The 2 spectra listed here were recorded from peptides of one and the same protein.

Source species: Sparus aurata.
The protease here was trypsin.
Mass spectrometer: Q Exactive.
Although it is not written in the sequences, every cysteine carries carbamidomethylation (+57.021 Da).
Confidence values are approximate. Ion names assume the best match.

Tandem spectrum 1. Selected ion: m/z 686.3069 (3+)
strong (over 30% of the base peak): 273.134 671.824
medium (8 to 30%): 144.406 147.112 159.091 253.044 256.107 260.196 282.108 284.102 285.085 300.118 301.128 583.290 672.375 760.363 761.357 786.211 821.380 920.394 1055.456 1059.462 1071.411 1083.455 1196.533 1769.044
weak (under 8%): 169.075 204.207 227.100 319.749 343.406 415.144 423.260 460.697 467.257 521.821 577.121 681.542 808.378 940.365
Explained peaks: 147.11 y(1), 159.09 Imm-W, 260.20 y(2), 273.13 a(2), 282.11 int(DPS-H2O), 284.10 b(2)-NH3, 300.12 int(DPS), 301.13 b(2), 415.14 int(DPSD), 423.26 y(3), 583.29 y(4), 671.82 y(10)(2+), 760.36 int(PRDYID), 821.38 y(13)(2+), 1055.46 a(9), 1083.46 b(9)
Peptide: NWDPSDPRDYIDCYLK
Estimated probability: 99%
Alternative assignments: none close

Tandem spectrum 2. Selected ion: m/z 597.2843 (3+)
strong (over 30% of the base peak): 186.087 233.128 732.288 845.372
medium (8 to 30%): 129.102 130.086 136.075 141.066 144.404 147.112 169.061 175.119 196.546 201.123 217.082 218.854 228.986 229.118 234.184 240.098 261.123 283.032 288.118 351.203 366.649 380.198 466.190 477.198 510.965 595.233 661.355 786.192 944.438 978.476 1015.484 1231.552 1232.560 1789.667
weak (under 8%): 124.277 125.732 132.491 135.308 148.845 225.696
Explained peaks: 136.08 Imm-Y, 169.06 b(2)-NH3, 175.12 y(1), 186.09 b(2), 217.08 int(TD), 233.13 int(PY-CO), 261.12 int(PY), 288.12 int(TDA), 366.65 y(5)(2+), 466.19 y(3), 477.20 int(PYTD), 595.23 y(4), 732.29 y(5), 845.37 y(6), 944.44 y(7), 1015.48 y(8), 1231.55 y(10), 1232.56 y(10) isotope
Peptide: ANLPYTDAVIHECMR
Estimated probability: 99%
Alternative assignments: none close

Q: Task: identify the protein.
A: Cytochrome P450, family 2, subfamily P, polypeptide 6 (LOC115591593, A0A671V956).

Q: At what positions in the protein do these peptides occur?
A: NWDPSDPRDYIDCYLK (293-308), ANLPYTDAVIHECMR (382-396).

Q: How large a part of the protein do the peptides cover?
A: 31 of its 527 residues (6%).